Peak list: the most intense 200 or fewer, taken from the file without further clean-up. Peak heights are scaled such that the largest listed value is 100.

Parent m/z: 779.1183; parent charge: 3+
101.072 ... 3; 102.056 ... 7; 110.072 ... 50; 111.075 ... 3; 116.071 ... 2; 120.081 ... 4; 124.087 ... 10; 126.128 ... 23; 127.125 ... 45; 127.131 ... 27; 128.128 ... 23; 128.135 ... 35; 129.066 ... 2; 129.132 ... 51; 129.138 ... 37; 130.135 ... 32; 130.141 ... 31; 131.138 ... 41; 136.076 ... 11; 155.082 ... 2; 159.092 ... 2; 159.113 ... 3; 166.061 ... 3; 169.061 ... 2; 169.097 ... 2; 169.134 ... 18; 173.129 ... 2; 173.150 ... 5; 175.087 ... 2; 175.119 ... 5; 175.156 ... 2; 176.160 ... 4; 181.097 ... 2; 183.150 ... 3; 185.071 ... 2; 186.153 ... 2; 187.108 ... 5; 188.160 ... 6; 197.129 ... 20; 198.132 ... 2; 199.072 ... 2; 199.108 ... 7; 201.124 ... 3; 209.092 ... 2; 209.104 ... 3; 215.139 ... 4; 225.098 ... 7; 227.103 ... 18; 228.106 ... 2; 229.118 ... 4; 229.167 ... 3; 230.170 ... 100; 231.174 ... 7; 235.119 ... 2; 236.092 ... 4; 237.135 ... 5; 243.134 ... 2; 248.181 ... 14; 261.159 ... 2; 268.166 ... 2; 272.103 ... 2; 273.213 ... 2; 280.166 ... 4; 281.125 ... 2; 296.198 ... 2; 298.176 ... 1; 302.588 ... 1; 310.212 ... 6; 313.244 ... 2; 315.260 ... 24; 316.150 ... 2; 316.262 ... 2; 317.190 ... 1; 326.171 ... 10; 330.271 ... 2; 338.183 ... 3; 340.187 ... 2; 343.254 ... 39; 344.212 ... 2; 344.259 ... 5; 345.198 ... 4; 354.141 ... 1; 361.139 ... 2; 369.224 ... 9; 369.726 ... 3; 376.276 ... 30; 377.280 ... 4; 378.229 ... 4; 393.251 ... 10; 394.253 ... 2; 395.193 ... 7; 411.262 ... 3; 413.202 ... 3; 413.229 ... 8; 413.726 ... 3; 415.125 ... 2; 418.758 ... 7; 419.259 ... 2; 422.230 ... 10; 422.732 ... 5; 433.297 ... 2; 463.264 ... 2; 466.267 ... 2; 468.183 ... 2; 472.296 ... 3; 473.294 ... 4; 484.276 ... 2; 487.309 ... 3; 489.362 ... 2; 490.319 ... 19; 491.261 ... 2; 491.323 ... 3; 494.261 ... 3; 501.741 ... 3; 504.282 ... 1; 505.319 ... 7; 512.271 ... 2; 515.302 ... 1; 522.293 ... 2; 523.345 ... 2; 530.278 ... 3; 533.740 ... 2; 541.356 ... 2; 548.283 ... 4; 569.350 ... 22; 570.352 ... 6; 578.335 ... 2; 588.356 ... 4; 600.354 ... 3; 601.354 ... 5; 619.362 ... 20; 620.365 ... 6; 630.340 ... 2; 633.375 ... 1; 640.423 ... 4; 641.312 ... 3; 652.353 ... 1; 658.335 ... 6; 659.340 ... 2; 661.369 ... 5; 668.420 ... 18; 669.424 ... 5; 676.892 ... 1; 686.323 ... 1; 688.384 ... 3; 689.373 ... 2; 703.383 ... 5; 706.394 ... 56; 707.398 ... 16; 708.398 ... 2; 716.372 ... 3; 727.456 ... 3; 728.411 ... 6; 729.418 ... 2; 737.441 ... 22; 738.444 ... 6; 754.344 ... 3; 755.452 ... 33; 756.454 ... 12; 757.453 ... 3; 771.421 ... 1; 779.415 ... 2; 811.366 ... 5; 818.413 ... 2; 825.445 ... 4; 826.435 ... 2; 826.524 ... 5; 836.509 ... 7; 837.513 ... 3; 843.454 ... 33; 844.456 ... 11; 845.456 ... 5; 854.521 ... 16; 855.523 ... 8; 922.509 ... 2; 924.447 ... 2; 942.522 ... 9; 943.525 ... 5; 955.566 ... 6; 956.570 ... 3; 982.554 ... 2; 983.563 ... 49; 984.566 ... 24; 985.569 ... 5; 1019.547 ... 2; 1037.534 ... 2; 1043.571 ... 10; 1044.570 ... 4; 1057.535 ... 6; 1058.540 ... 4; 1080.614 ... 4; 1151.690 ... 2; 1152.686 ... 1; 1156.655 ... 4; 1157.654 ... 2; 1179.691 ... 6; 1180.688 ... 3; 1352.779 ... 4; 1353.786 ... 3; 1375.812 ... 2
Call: [TMT6plex]-LPEVSVEPVLTVHSENK[TMT6plex]
P(correct): 99%
PTMs: a TMT 6/10/11-plex tag on the N-terminus and a TMT 6/10/11-plex tag on K17 | Elemental formula: C99[13C]8H177N23[15N]2O32 | Precursor error: +5.6 ppm | Explained intensity: 81% | Bond coverage: 15 of 16 | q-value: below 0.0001 | Protein match: Pinin (Pnn, O35691) | Precursor neutral mass: 2334.333 Da | Order taken from the database: P2-E3
Assigned peaks:
376.276	y1
490.319	y2
619.362	y3
706.394	y4
843.454	y5
422.230	y5++
942.522	y6
1043.571	y7
522.293	y7++
1156.655	y8
1352.779	y10
676.892	y10++
343.254	b1
569.350	b3
668.420	b4
755.452	b5
854.521	b6
983.563	b7
1080.614	b8
1179.691	b9
473.294	y2-NH3
601.354	y3-H2O
688.384	y4-H2O
689.373	y4-NH3
825.445	y5-H2O
826.435	y5-NH3
413.229	y5-H2O++
737.441	b5-H2O
836.509	b6-H2O
1375.812	b11-H2O
315.260	a1
541.356	a3
640.423	a4
727.456	a5
826.524	a6
955.566	a7
1151.690	a9
159.113	VS-CO internal
169.097	VS-H2O internal
169.134	PV-CO internal
173.129	TV-CO internal
187.108	VS internal
197.129	PV internal
199.108	PE-CO internal
201.124	TV internal
209.092	PE-H2O internal
215.139	LT internal
225.098	HS internal
227.103	PE internal
229.118	EV internal
237.135	VH internal
310.212	PVL internal
316.150	EVS internal
326.171	PEV internal
338.183	TVH internal
354.141	HSE internal
411.262	PVLT internal
413.202	PEVS internal
468.183	HSEN internal
512.271	PEVSV internal
641.312	PEVSVE internal
102.056	imm E
110.072	imm H
230.170	cleaved tag
126.128	reporter ion
127.125	reporter ion
127.131	reporter ion
128.128	reporter ion
128.135	reporter ion
129.132	reporter ion
129.138	reporter ion
130.135	reporter ion
130.141	reporter ion
131.138	reporter ion
111.075	imm H isotope
198.132	PV internal isotope
228.106	PE internal isotope
231.174	cleaved tag isotope
316.262	a1 isotope
344.259	b1 isotope
377.280	y1 isotope
422.732	y5++ isotope
491.323	y2 isotope
570.352	b3 isotope
620.365	y3 isotope
669.424	b4 isotope
707.398	y4 isotope
708.398	y4 2nd isotope
738.444	b5-H2O isotope
756.454	b5 isotope
757.453	b5 2nd isotope
837.513	b6-H2O isotope
844.456	y5 isotope
845.456	y5 2nd isotope
855.523	b6 isotope
943.525	y6 isotope
956.570	a7 isotope
984.566	b7 isotope
985.569	b7 2nd isotope
1044.570	y7 isotope
1152.686	a9 isotope
1157.654	y8 isotope
1180.688	b9 isotope
1353.786	y10 isotope

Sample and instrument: Species sampled: Mus musculus. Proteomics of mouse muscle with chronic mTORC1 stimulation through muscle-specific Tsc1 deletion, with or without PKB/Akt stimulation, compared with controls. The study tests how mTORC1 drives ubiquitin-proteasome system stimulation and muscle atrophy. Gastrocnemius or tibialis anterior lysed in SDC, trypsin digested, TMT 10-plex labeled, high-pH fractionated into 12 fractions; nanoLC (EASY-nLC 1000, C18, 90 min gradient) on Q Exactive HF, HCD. Recorded for this sample: material: skeletal muscle. Peptides were generated by digestion with trypsin. Instrument: Q Exactive HF.